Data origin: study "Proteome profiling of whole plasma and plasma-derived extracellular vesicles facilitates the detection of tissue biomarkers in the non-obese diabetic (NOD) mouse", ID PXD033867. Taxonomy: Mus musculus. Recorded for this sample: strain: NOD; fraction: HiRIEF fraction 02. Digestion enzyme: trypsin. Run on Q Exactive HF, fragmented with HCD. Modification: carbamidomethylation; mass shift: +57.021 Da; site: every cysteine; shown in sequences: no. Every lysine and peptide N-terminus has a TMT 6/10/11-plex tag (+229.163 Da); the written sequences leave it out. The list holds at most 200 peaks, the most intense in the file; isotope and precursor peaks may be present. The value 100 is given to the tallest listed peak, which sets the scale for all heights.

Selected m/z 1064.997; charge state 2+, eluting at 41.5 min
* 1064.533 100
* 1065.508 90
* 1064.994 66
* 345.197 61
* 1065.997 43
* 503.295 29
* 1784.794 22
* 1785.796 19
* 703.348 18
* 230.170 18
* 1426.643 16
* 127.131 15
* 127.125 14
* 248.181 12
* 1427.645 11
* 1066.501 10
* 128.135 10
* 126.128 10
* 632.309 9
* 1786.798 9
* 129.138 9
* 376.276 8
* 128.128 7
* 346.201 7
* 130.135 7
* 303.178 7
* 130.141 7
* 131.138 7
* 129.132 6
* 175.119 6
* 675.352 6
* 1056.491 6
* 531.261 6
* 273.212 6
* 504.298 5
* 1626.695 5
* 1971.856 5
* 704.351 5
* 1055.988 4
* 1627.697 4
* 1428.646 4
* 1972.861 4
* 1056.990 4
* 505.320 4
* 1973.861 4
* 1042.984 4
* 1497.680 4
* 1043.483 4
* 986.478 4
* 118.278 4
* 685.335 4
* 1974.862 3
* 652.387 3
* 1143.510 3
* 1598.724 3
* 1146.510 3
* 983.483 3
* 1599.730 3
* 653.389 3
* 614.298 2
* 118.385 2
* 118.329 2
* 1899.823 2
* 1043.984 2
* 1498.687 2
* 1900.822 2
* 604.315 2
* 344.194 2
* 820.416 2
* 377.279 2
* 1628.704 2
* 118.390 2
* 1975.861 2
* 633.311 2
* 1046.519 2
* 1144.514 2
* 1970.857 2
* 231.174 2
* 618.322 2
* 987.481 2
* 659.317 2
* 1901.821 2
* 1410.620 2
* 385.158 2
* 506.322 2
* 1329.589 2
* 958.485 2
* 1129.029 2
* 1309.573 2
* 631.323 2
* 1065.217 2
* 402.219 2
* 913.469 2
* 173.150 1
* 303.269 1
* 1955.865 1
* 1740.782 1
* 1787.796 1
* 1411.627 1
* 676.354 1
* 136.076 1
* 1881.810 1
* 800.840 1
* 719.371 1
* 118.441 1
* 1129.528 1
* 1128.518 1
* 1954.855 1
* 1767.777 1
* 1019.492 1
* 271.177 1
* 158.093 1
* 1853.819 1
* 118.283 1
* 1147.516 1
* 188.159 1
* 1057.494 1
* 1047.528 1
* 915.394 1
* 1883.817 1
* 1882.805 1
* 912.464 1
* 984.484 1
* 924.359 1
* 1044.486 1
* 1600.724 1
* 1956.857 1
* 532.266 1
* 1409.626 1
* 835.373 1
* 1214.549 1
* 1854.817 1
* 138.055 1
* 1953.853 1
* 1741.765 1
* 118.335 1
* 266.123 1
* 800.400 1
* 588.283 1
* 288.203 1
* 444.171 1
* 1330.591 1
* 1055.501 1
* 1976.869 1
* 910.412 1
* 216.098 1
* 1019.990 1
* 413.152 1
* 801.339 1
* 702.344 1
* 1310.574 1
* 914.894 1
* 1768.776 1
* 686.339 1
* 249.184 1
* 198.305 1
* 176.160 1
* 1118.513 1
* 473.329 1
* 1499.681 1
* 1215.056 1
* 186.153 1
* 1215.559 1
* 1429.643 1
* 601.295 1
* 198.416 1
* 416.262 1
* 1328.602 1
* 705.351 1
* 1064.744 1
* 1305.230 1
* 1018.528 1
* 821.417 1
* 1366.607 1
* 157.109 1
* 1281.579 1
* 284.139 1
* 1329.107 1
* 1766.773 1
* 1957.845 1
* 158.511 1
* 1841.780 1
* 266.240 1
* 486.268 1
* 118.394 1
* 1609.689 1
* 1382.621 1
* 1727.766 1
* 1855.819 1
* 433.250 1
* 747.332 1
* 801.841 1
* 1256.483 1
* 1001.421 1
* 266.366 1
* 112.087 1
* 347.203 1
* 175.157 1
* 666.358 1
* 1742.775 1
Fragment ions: y1 at 175.119, y2 at 288.203, y3 at 416.262, y4 at 503.295, y5 at 618.322, y6 at 719.371, y7 at 820.416, y8 at 983.483, y9 at 1143.510, y10 at 1329.589, y11 at 1426.643, y12 at 1497.680, y13 at 1598.724, y14 at 1727.766, y15 at 1784.794, b1 at 345.197, b2 at 402.219, b3 at 531.261, b4 at 632.309, b5 at 703.348, b6 at 800.400, b7 at 986.478, b8 at 1146.510, b9 at 1309.573, b10 at 1410.620, b12 at 1626.695, b14 at 1841.780, b15 at 1954.855, y1-H2O at 157.109, y1-NH3 at 158.093, y2-NH3 at 271.177, y4-NH3 at 486.268, y5-NH3 at 601.295, y6-NH3 at 702.344, y11-NH3 at 1409.626, y15-H2O at 1766.773, y15-NH3 at 1767.777, b4-H2O at 614.298, b5-H2O at 685.335, a4 at 604.315, a5 at 675.352, a7 at 958.485, a8 at 1118.513, a9 at 1281.579, a10 at 1382.621, precursor-H2O²⁺ at 1055.988, precursor²⁺ at 1064.994, internal SQ at 216.098, internal PW at 284.139, internal PWC at 444.171, R-NH3 immonium at 112.087, Y immonium at 136.076, whole tag at 230.170, reporter ion at 126.128, reporter ion at 127.125, reporter ion at 127.131, reporter ion at 128.128, reporter ion at 128.135, reporter ion at 129.132, reporter ion at 129.138, reporter ion at 130.135, reporter ion at 130.141, reporter ion at 131.138, whole tag 13C at 231.174, b1 13C at 346.201, b1 13C2 at 347.203, y4 13C at 504.298, b3 13C at 532.266, b4 13C at 633.311, a5 13C at 676.354, b5-H2O 13C at 686.339, b5 13C at 704.351, b5 13C2 at 705.351, y7 13C at 821.417, y8 13C at 984.484, b7 13C at 987.481, precursor-H2O²⁺ 13C at 1056.491, precursor-H2O²⁺ 13C2 at 1056.990, precursor-H2O²⁺ 13C3 at 1057.494, y9 13C at 1144.514, b8 13C at 1147.516, b9 13C at 1310.574, y10 13C at 1330.591, b10 13C at 1411.627, y11 13C at 1427.645, y11 13C2 at 1428.646, y11 13C3 at 1429.643, y12 13C at 1498.687, y12 13C2 at 1499.681, y13 13C at 1599.730, y13 13C2 at 1600.724, b12 13C at 1627.697, b12 13C2 at 1628.704, y15-NH3 13C at 1768.776, y15 13C at 1785.796, y15 13C2 at 1786.798, y15 13C3 at 1787.796, b15 13C at 1955.865, b15 13C2 at 1956.857, b15 13C3 at 1957.845
Proposed peptides: {"DGETAPWCYTTDSQLR": "confident, 99%"}
Mods: only the fixed ones
Formula: C88[13C]4H138N23[15N]O32S
Species: Mus musculus
Observed mass: 2127.979 Da
Peptide ends: one end was not made by the enzyme
Order taken from the database: none